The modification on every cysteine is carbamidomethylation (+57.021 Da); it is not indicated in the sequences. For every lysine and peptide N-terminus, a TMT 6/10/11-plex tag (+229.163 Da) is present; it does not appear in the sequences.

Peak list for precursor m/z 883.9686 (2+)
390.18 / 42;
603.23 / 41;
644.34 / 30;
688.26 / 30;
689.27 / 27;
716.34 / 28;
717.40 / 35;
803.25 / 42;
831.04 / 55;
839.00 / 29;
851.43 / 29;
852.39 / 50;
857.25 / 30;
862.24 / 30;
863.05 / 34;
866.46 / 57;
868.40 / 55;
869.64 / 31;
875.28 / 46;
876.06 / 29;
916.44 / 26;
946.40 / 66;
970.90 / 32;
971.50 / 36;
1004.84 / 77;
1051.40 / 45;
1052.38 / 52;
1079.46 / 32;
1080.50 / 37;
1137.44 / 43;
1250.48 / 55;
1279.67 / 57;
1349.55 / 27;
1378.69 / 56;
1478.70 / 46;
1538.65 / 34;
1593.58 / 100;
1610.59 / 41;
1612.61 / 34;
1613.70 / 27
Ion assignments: {"688.26": "y6", "851.43": "y7 +Y", "1051.40": "y9 +SL", "390.18": "b1 +C", "603.23": "b3 +VN", "716.34": "b4 +L", "803.25": "b5 +S", "916.44": "b6 +L", "1079.46": "b7 +Y", "875.28": "p-H2O^2+"}
Peptide candidates:
- CVNLSLYGIVEDR	confident
Elemental formula: C74[13C]4H128N19[15N]O24S
Error: -0.5 ppm
Bond coverage: 6 of 12
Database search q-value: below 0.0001
Measured neutral mass: 1765.923 Da
Stretches of unproven order: V2-N3, G8-R13

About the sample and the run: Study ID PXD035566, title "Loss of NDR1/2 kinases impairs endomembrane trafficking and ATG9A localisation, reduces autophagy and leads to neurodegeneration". Species: Mus musculus. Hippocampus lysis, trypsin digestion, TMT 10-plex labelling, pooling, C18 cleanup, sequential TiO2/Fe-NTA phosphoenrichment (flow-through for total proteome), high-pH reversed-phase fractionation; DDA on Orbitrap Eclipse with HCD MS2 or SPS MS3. Sample details: strain: C57BL/6J background; material: hippocampus; time: postnatal day 20; extract: total proteome (phospho-enrichment flow-through), high-pH reversed-phase fraction; tmt mix: 5 control and 5 Ndr1/2 double knockout hippocampi; fraction: high-pH fraction 4. Peptides were produced with trypsin as the protease. Mass spectrometer: Orbitrap Eclipse. Fragmentation method: CID. The fragment scans are low resolution (about ±0.5 m/z).